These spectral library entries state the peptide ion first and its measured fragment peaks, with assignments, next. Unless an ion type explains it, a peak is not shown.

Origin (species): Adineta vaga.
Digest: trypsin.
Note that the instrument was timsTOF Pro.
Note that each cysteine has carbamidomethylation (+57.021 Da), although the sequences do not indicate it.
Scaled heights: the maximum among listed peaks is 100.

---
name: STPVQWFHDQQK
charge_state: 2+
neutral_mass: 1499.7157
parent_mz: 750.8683
ms2:
  - {mz: 325.19, intensity: 9, annotation: "internal-PVQ"}
  - {mz: 385.22, intensity: 5, annotation: "b4"}
  - {mz: 511.27, intensity: 6, annotation: "internal-PVQW"}
  - {mz: 518.26, intensity: 18, annotation: "y4"}
  - {mz: 549.76, intensity: 4, annotation: "b9 2+"}
  - {mz: 550.26, intensity: 7, annotation: "y8-NH3 2+"}
  - {mz: 558.76, intensity: 5, annotation: "y8 2+"}
  - {mz: 608.30, intensity: 5, annotation: "y9 2+"}
  - {mz: 648.31, intensity: 13, annotation: "y10-NH3 2+"}
  - {mz: 655.32, intensity: 20, annotation: "y5"}
  - {mz: 656.83, intensity: 100, annotation: "y10 2+"}
  - {mz: 699.35, intensity: 9, annotation: "b6"}
  - {mz: 741.86, intensity: 9, annotation: "p-H2O 2+"}
  - {mz: 742.36, intensity: 9, annotation: "p-NH3 2+"}
  - {mz: 795.39, intensity: 5, annotation: "internal-PVQWFH"}
  - {mz: 802.39, intensity: 20, annotation: "y6"}
  - {mz: 988.46, intensity: 24, annotation: "y7"}
  - {mz: 1099.50, intensity: 9, annotation: "y8-NH3"}
  - {mz: 1116.52, intensity: 20, annotation: "y8"}
  - {mz: 1312.64, intensity: 7, annotation: "y10"}
Confidence in the match: firm, 99%

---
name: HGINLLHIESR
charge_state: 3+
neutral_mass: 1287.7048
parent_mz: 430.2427
ms2:
  - {mz: 262.15, intensity: 11, annotation: "y2"}
  - {mz: 308.17, intensity: 5, annotation: "b3"}
  - {mz: 321.17, intensity: 6, annotation: "y5 2+"}
  - {mz: 341.22, intensity: 3, annotation: "internal-INL"}
  - {mz: 362.18, intensity: 7, annotation: "internal-HIE-H2O"}
  - {mz: 380.20, intensity: 4, annotation: "internal-HIE"}
  - {mz: 391.19, intensity: 32, annotation: "y3"}
  - {mz: 394.22, intensity: 10, annotation: "a4"}
  - {mz: 398.24, intensity: 8, annotation: "internal-GINL"}
  - {mz: 422.22, intensity: 62, annotation: "b4"}
  - {mz: 482.27, intensity: 3, annotation: "y8-H2O 2+"}
  - {mz: 504.28, intensity: 100, annotation: "y4"}
  - {mz: 507.30, intensity: 21, annotation: "a5"}
  - {mz: 518.27, intensity: 5, annotation: "b5-NH3"}
  - {mz: 535.30, intensity: 61, annotation: "b5"}
  - {mz: 620.39, intensity: 17, annotation: "a6"}
  - {mz: 624.31, intensity: 11, annotation: "y5-NH3"}
  - {mz: 631.36, intensity: 4, annotation: "b6-NH3"}
  - {mz: 641.34, intensity: 92, annotation: "y5"}
  - {mz: 648.38, intensity: 39, annotation: "b6"}
  - {mz: 754.42, intensity: 26, annotation: "y6"}
  - {mz: 867.51, intensity: 8, annotation: "y7"}
  - {mz: 981.55, intensity: 11, annotation: "y8"}
Confidence in the match: firm, 99%